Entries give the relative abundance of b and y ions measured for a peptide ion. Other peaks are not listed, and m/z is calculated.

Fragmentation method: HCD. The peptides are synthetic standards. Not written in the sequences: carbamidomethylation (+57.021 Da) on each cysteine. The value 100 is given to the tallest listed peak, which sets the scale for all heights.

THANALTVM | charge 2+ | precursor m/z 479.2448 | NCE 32
150.0583	100	y1
239.1139	26	b2
249.1267	25	y2
310.1510	19	b3
355.1850	7	b7++
424.1939	18	b4
495.2310	77	b5
608.3151	38	b6
709.3628	24	b7

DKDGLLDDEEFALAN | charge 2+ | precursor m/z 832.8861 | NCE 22
133.0608	23	y1
204.0979	53	y2
244.1292	6	b2
317.1819	25	y3
388.2191	13	y4
529.2617	17	b5
535.2875	6	y5
639.2802	12	b11++
642.3457	19	b6
674.7988	94	b12++
731.3408	100	b13++
757.3727	17	b7
766.8594	92	b14++
872.3996	6	b8
1001.4422	6	b9
1130.4847	15	b10
1277.5532	26	b11
1348.5903	74	b12
1461.6744	42	b13
1532.7115	8	b14

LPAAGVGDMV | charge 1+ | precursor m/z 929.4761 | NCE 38
211.1441	100	b2
249.1267	32	y2
282.1812	97	b3
353.2183	41	b4
410.2398	54	b5
681.3566	12	b8

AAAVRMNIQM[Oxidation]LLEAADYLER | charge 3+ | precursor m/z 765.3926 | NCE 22
143.0815	1	b2
175.1190	6	y1
304.1616	7	y2
313.1870	2	b4
414.2314	3	b8++
417.2456	7	y3
469.2881	4	b5
478.2607	12	b9++
483.7300	3	y8++
540.2720	3	y9++
551.7784	100	b10++
580.3090	13	y4
596.8140	2	y10++
600.3286	7	b6
608.3205	82	b11++
664.8625	38	b12++
670.3317	6	y11++
695.3359	35	y5
714.3716	7	b7
729.3838	49	b13++
734.3610	8	y12++
764.9023	51	b14++
766.3730	53	y6
800.4209	6	b15++
827.4556	21	b8
837.4101	57	y7
857.9344	6	b16++
939.4661	2	b17++
955.5142	15	b9
966.4527	100	y8
991.4954	5	y16++
1076.5481	3	y18++
1079.5367	35	y9
1102.5496	11	b10
1192.6208	9	y10
1215.6337	11	b11
1328.7178	4	b12
1339.6562	7	y11

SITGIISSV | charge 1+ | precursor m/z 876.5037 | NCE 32
201.1234	33	b2
205.1183	14	y2
292.1503	10	y3
302.1711	14	b3
359.1925	100	b4
405.2344	9	y4
472.2766	77	b5
518.3184	1	y5
575.3399	1	y6
585.3607	13	b6
672.3926	4	b7
676.3876	4	y7
759.4247	1	b8

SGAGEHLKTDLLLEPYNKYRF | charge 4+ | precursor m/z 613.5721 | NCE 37
145.0608	51	b2
166.0863	100	y1
216.0979	13	b3
243.1344	11	y5+++
273.1194	5	b4
322.1874	8	y2
445.7296	7	y6++
485.2507	33	y3
494.2560	84	y7++
498.7409	9	b10++
539.2208	9	b6
555.2829	15	b11++
611.8250	11	b12++
613.3456	49	y4
615.3193	10	y9++
652.3049	12	b7
727.3886	44	y5
728.4034	25	y11++
780.3999	11	b8
781.4147	6	b15++
836.4407	8	y13++
890.4519	26	y6
987.5047	100	y7
996.4745	13	b10
1116.5472	30	y8
1229.6313	17	y9

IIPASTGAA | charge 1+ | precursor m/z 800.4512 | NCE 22
218.1135	1	y3
227.1754	1	b2
319.1612	1	y4
324.2282	1	b3
395.2653	2	b4
406.1932	3	y5
482.2973	3	b5
574.2831	100	y7
583.3450	4	b6
640.3665	5	b7
687.3672	1	y8
711.4036	18	b8

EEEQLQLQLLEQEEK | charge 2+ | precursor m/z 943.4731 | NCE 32
147.1128	10	y1
259.0925	41	b2
276.1554	21	y2
388.1351	17	b3
405.1980	14	y3
516.1936	23	b4
533.2566	44	y4
629.2777	36	b5
662.2991	67	y5
757.3363	16	b6
775.3832	69	y6
870.4203	14	b7
888.4673	71	y7
1016.5259	63	y8
1111.5630	11	b9
1129.6100	100	y9
1224.6471	4	b10
1257.6685	69	y10
1370.7526	46	y11
1481.7482	6	b12
1498.8112	7	y12
1627.8538	5	y13

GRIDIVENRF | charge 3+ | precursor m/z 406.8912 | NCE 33
166.0863	3	y1
214.1299	4	b2
221.6241	1	b4++
322.1874	2	y2
327.2139	2	b3
436.2303	20	y3
442.2408	100	b4
555.3250	38	b5
565.2729	53	y4
654.3933	3	b6
664.3413	11	y5

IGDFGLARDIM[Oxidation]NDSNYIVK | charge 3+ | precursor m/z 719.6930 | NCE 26
147.1128	7	y1
171.1128	17	b2
246.1812	9	y2
286.1397	33	b3
433.2082	7	b4
490.2296	6	b5
550.2581	3	y9++
603.3028	9	b11++
603.3137	9	b6
636.3715	2	y5
717.8377	3	b13++
723.4036	11	y6
742.3641	4	y12++
777.8827	38	y13++
834.4247	22	y14++
838.4305	3	y7
862.9354	95	y15++
899.9069	3	b16++
936.4697	40	y16++
952.4734	16	y8
993.9831	46	y17++
1022.4938	100	y18++
1058.5629	4	b10
1099.5088	3	y9

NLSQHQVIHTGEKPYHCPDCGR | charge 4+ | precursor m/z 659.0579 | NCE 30
228.1343	29	b2
382.6443	6	y6++
392.1711	17	y3
571.9122	6	y14+++
580.2838	7	b5
581.2319	18	y9++
604.2508	49	y5
677.3269	32	b17+++
685.3159	6	y17+++
731.0022	35	y18+++
738.3113	21	y12++
764.2814	18	y6
788.8352	29	y13++
802.6990	100	y20+++
857.3647	9	y14++
913.9067	7	y15++
920.4948	6	b8
963.4409	19	y16++
1027.4702	7	y17++
1161.4564	8	y9

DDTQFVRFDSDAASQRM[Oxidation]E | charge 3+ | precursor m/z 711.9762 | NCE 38
148.0604	19	y1
231.0612	100	b2
295.0958	10	y2
332.1089	28	b3
333.6474	5	y5++
451.1969	17	y3
460.1674	11	b4
579.2555	24	y4
607.2358	13	b5
666.2875	73	y5
714.8123	9	y12++
737.3246	44	y6
764.3464	14	y13++
808.3618	24	y7
837.8807	25	y14++
862.4053	18	b7
901.9100	7	y15++
923.3887	6	y8
952.4338	6	y16++
1009.4738	10	b8
1010.4208	8	y9
1124.5007	8	b9
1211.5327	5	b10
1326.5597	21	b11
1397.5968	3	b12

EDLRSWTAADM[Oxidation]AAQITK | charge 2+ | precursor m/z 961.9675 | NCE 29
147.1128	7	y1
245.0768	1	b2
248.1605	25	y2
361.2445	14	y3
489.3031	8	y4
514.2620	3	b4
560.3402	6	y5
573.2647	4	b10++
601.2940	2	b5
631.3774	2	y6
646.7824	11	b11++
682.3010	10	b12++
717.8195	6	b13++
778.4128	9	y7
781.8488	8	b14++
787.3734	4	b6
838.3909	6	b15++
839.9327	100	y15++
888.4210	6	b7
888.9147	4	b16++
893.4397	3	y8
897.4462	3	y16++
959.4581	8	b8
964.4768	2	y9
1030.4952	8	b9
1035.5139	2	y10
1136.5616	1	y11
1145.5222	18	b10
1292.5576	3	b11
1363.5947	4	b12
1409.6730	2	y13
1434.6318	9	b13
1562.6904	8	b14
1675.7744	5	b15
1776.8221	1	b16